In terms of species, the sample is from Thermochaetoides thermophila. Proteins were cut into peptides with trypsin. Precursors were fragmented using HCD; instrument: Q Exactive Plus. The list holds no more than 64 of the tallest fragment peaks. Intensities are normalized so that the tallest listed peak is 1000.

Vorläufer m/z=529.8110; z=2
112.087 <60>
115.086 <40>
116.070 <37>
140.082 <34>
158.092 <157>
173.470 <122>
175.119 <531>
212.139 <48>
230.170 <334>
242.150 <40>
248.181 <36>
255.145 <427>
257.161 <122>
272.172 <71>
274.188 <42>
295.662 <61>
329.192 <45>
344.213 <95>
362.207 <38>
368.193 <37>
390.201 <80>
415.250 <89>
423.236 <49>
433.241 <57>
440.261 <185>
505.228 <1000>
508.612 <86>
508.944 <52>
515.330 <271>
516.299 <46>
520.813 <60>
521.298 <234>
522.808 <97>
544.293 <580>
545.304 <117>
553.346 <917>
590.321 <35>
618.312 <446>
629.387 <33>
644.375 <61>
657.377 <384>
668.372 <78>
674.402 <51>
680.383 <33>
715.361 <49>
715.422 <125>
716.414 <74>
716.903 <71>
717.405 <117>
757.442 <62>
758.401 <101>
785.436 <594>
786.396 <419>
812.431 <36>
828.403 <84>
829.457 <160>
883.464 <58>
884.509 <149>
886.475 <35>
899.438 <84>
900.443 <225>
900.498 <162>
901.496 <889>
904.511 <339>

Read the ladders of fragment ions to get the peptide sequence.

The precursor ion (m/z 529.8110, charge 2+) has a neutral mass of 1057.607 Da.

Series: y; read from: C-terminus; start: water plus a proton (19.018):
y1 175.119: +156.101 = R
y2 274.188: +99.069 = V
y4 515.330: +241.142 = a gap consistent with L/I + Q
y5 644.375: +129.045 = E
MH+ exceeds the last y ion by 414.24, corresponding to a gap consistent with A + N, or G + Q, after taking off the terminal +229.16

b ions, from the N-terminus, starting at a proton (1.007):
b1 344.213: +343.206 = N with the terminal +229.16
b2 415.250: +71.037 = A
b3 544.293: +129.043 = E
b4 657.377: +113.084 = L/I
b5 785.436: +128.059 = Q
b6 884.509: +99.073 = V
MH+ - H2O - last b ion: 156.10 = R

Matched peptide: (+229.16)-NAELQVR. Calculated mass: 1057.608 Da. These steps cannot tell L from I.

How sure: 99%
Assignments: 785.436 = b5, 544.293 = b3, 175.119 = y1, 657.377 = b4, 230.170 = tag ion, 515.330 = y4, 521.298 = precursor-NH3(2+), 158.092 = y1-NH3, 884.509 = b6, 257.161 = y2-NH3, 344.213 = b1, 415.250 = b2, 757.442 = a5, 644.375 = y5, 112.087 = Imm-R-NH3, 516.299 = a3, 274.188 = y2, 629.387 = a4
Probably co-isolated: (+229.16)-C(+57.02)DIPAPR (2+, m/z 529.29): 272.172 = y2, 440.261 = y4, 505.228 = b2, 553.346 = y5, 618.312 = b3, 668.372 = y6, 715.361 = b4